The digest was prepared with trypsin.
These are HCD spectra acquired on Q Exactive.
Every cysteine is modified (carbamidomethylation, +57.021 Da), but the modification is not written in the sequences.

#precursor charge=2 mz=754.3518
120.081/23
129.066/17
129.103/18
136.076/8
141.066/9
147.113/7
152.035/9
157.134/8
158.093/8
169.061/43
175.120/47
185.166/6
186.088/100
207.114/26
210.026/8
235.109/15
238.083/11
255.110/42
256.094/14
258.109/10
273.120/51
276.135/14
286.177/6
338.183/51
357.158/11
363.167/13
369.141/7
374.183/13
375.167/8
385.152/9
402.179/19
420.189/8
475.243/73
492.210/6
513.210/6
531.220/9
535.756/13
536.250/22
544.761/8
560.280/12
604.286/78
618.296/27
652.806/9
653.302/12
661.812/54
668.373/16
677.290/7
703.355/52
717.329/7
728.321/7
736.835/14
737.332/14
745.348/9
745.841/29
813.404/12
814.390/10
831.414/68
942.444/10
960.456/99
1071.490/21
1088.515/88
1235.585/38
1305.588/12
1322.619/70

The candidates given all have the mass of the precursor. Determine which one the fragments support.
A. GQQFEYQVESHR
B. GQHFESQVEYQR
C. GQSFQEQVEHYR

C, namely GQSFQEQVEHYR. Matched fragment ions of the b and y series: 4 for A, 4 for B and 17 for C.

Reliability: almost certain, 99%
Explained peaks: {"186.088": "b2", "960.456": "y7", "1088.515": "y8", "604.286": "y4", "475.243": "y3", "1322.619": "y10", "831.414": "y6", "661.812": "y10²⁺", "703.355": "y5", "273.120": "b3", "338.183": "y2", "175.120": "y1", "169.061": "b2-NH3", "255.110": "b3-H2O", "1235.585": "y9", "745.841": "p-NH3²⁺", "618.296": "y9²⁺", "207.114": "SF-CO internal", "120.081": "F immonium", "536.250": "y8-NH3²⁺", "1071.490": "y8-NH3", "402.179": "b4-H2O", "235.109": "SF internal", "276.135": "FQ internal", "256.094": "b3-NH3", "363.167": "QSF internal", "535.756": "y8-H2O²⁺", "1305.588": "y10-NH3", "653.302": "y10-NH3²⁺", "813.404": "y6-H2O", "942.444": "y7-H2O", "258.109": "QE internal", "814.390": "y6-NH3", "531.220": "b5-NH3", "745.348": "p-H2O²⁺", "652.806": "y10-H2O²⁺", "544.761": "y8²⁺", "136.076": "Y immonium", "158.093": "a2", "420.189": "b4", "677.290": "b6", "717.329": "y11-NH3²⁺", "492.210": "SFQE internal"}